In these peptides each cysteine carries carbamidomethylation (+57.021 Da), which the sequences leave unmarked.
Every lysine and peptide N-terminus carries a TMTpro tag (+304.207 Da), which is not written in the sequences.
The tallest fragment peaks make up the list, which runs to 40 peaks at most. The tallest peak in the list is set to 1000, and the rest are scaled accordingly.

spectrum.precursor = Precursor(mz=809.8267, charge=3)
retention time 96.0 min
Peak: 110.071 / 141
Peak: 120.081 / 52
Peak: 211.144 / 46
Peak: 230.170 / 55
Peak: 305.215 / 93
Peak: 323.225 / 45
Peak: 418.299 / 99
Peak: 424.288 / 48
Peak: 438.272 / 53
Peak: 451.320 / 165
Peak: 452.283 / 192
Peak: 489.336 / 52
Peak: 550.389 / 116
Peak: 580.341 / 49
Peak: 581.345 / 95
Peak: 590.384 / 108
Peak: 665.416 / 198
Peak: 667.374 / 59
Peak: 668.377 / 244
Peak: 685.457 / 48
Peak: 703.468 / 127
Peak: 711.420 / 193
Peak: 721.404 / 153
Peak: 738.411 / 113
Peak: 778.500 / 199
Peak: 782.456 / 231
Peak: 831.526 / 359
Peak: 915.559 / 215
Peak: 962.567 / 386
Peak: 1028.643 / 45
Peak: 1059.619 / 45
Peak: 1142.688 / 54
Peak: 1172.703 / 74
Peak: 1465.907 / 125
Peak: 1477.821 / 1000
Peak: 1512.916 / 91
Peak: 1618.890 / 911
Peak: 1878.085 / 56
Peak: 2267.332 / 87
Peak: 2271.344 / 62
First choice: IATLQMPLLNLHLDVK
Match probability: 0.99
PTMs: only the fixed ones; Calculated monoisotopic mass: 2426.4580 Da; Precursor error: +0.1 ppm; Matched intensity: 45%; Bonds covered: 15 of 15; Residues whose order the peaks leave open: none
Fragment assignments: 451.320 y_1, 550.389 y_2, 665.416 y_3, 778.500 y_4, 915.559 y_5, 1028.643 y_6, 1142.688 y_7, 1465.907 y_10, 418.299 b_1, 489.336 b_2, 590.384 b_3, 703.468 b_4, 831.526 b_5, 962.567 b_6, 1059.619 b_7, 1172.703 b_8, 1512.916 b_11, 1878.085 b_14, 685.457 b_4-18, 211.144 internal PL, 438.272 internal PLLN, 110.071 Imm-H, 305.215 cleaved tag

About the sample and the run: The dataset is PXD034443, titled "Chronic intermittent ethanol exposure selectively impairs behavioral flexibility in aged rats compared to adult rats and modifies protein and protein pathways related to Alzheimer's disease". The biological source of the sample is Rattus norvegicus. Conditions of this sample: material: hippocampus; time: aged (70 weeks old at start); tmt mix: ethanol gavage and water gavage rats; fraction: 24. enzyme=trypsin. Recorded on Q Exactive HF.